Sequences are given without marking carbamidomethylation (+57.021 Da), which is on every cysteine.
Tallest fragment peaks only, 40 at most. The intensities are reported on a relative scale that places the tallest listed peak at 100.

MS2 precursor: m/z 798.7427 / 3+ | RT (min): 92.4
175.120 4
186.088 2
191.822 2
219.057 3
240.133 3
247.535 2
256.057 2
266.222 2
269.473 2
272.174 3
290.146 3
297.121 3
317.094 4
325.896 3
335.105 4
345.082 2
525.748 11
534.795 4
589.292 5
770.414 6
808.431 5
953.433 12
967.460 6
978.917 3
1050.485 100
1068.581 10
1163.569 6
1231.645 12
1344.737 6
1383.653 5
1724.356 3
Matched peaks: 175.120 y1 | 290.146 y2 | 589.292 y5 | 953.433 y8 | 1050.485 y9 | 525.748 y9 2+ | 1163.569 y10 | 1383.653 y12 | 770.414 b8 | 1068.581 b11 | 534.795 b11 2+ | 1231.645 b12 | 1344.737 b13 | 186.088 GQ internal
Interpretation: KGTGLGQQLQGYIPSNYVAEDR
Reliability: probable
Other contenders: none
PTMs: none
Calculated monoisotopic mass: 2393.1975 Da
Precursor mass error: +3.6 ppm
Share of listed intensity explained: 78%
Bonds covered: 9 of 21
Neutral mass: 2393.206 Da
Residues the ladder does not order: K1-Q8, L9-Q10, S15-Y17, V18-E20

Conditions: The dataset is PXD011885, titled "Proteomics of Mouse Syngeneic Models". Organism(s): Mus musculus. Experimental condition: strain: RENCA; tumor type: renal cancer; extract: membrane-enriched fraction. Proteins were digested with trypsin. The peptide ions were fragmented by HCD; the mass spectrometer was Q Exactive.